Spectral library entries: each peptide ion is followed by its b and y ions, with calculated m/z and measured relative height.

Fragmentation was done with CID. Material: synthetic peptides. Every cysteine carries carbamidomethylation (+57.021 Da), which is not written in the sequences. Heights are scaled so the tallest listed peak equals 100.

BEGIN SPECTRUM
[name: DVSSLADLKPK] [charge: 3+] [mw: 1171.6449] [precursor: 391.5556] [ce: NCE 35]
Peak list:
m/z=147.113 ab=0.18 assignment=y_1,
m/z=215.103 ab=13.04 assignment=b_2,
m/z=243.176 ab=2.89 assignment=y_4++,
m/z=244.166 ab=0.42 assignment=y_2,
m/z=300.689 ab=0.31 assignment=y_5++,
m/z=302.135 ab=0.67 assignment=b_3,
m/z=336.208 ab=0.74 assignment=y_6++,
m/z=372.261 ab=0.19 assignment=y_3,
m/z=392.750 ab=0.05 assignment=y_7++,
m/z=436.266 ab=3.17 assignment=y_8++,
m/z=465.251 ab=0.02 assignment=b_9++,
m/z=479.782 ab=100.00 assignment=y_9++,
m/z=485.345 ab=0.48 assignment=y_4,
m/z=502.251 ab=0.14 assignment=b_5,
m/z=513.777 ab=0.07 assignment=b_10++,
m/z=529.316 ab=0.17 assignment=y_10++,
m/z=573.288 ab=0.07 assignment=b_6,
m/z=600.372 ab=0.33 assignment=y_5,
m/z=671.409 ab=0.42 assignment=y_6,
m/z=688.315 ab=0.17 assignment=b_7,
m/z=784.493 ab=0.05 assignment=y_7
END SPECTRUM

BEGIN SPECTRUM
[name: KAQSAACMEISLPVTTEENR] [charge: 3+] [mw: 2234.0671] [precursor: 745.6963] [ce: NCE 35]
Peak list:
m/z=289.162 ab=2.09 assignment=y_2,
m/z=328.198 ab=1.65 assignment=b_3,
m/z=359.171 ab=0.68 assignment=b_7++,
m/z=375.175 ab=1.01 assignment=y_6++,
m/z=415.230 ab=0.66 assignment=b_4,
m/z=418.204 ab=3.38 assignment=y_3,
m/z=424.691 ab=1.03 assignment=b_8++,
m/z=424.709 ab=1.03 assignment=y_7++,
m/z=473.235 ab=27.20 assignment=y_8++,
m/z=486.267 ab=2.04 assignment=b_5,
m/z=489.213 ab=1.97 assignment=b_9++,
m/z=529.777 ab=5.07 assignment=y_9++,
m/z=545.755 ab=2.46 assignment=b_10++,
m/z=547.247 ab=6.23 assignment=y_4,
m/z=557.304 ab=2.67 assignment=b_6,
m/z=589.271 ab=7.24 assignment=b_11++,
m/z=645.813 ab=37.92 assignment=b_12++,
m/z=648.295 ab=9.39 assignment=y_5,
m/z=717.335 ab=1.09 assignment=b_7,
m/z=749.342 ab=1.11 assignment=y_6,
m/z=794.397 ab=5.56 assignment=b_15++,
m/z=839.892 ab=0.61 assignment=y_14++,
m/z=844.921 ab=1.18 assignment=b_16++,
m/z=848.375 ab=1.55 assignment=b_8,
m/z=848.411 ab=1.55 assignment=y_7,
m/z=875.411 ab=0.39 assignment=y_15++,
m/z=909.442 ab=3.20 assignment=b_17++,
m/z=945.464 ab=100.00 assignment=y_8,
m/z=954.445 ab=0.10 assignment=y_17++,
m/z=973.964 ab=3.39 assignment=b_18++,
m/z=977.418 ab=2.00 assignment=b_9,
m/z=1018.475 ab=3.37 assignment=y_18++,
m/z=1030.985 ab=1.72 assignment=b_19++,
m/z=1053.993 ab=0.66 assignment=y_19++,
m/z=1090.502 ab=2.97 assignment=b_10,
m/z=1145.580 ab=7.87 assignment=y_10,
m/z=1177.534 ab=3.16 assignment=b_11,
m/z=1258.664 ab=0.21 assignment=y_11,
m/z=1290.618 ab=10.14 assignment=b_12
END SPECTRUM

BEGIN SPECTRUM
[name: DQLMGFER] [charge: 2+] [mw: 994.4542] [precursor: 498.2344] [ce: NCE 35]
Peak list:
m/z=175.119 ab=9.64 assignment=y_1,
m/z=244.093 ab=61.62 assignment=b_2,
m/z=304.162 ab=9.59 assignment=y_2,
m/z=320.150 ab=2.17 assignment=y_5++,
m/z=357.177 ab=60.25 assignment=b_3,
m/z=376.692 ab=4.62 assignment=y_6++,
m/z=440.721 ab=14.51 assignment=y_7++,
m/z=451.230 ab=13.89 assignment=y_3,
m/z=488.217 ab=30.32 assignment=b_4,
m/z=508.251 ab=89.94 assignment=y_4,
m/z=545.239 ab=6.27 assignment=b_5,
m/z=639.292 ab=92.14 assignment=y_5,
m/z=692.307 ab=4.56 assignment=b_6,
m/z=752.376 ab=100.00 assignment=y_6,
m/z=821.350 ab=5.45 assignment=b_7,
m/z=880.435 ab=0.51 assignment=y_7
END SPECTRUM

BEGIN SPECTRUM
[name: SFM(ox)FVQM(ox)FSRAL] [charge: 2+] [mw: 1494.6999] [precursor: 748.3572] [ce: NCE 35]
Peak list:
m/z=235.108 ab=1.89 assignment=b_2,
m/z=359.240 ab=12.81 assignment=y_3,
m/z=382.143 ab=3.92 assignment=b_3,
m/z=446.272 ab=13.40 assignment=y_4,
m/z=484.255 ab=2.53 assignment=y_8++,
m/z=529.212 ab=7.89 assignment=b_4,
m/z=593.341 ab=13.22 assignment=y_5,
m/z=628.280 ab=16.11 assignment=b_5,
m/z=631.307 ab=26.27 assignment=y_10++,
m/z=647.291 ab=49.76 assignment=b_10++,
m/z=682.810 ab=100.00 assignment=b_11++,
m/z=740.376 ab=30.13 assignment=y_6,
m/z=756.339 ab=1.72 assignment=b_6,
m/z=868.435 ab=29.13 assignment=y_7,
m/z=903.374 ab=11.05 assignment=b_7,
m/z=967.503 ab=9.94 assignment=y_8,
m/z=1050.442 ab=11.17 assignment=b_8,
m/z=1114.571 ab=9.91 assignment=y_9,
m/z=1137.474 ab=13.71 assignment=b_9,
m/z=1261.607 ab=2.37 assignment=y_10,
m/z=1293.575 ab=4.73 assignment=b_10,
m/z=1364.613 ab=0.82 assignment=b_11,
m/z=1408.675 ab=0.10 assignment=y_11
END SPECTRUM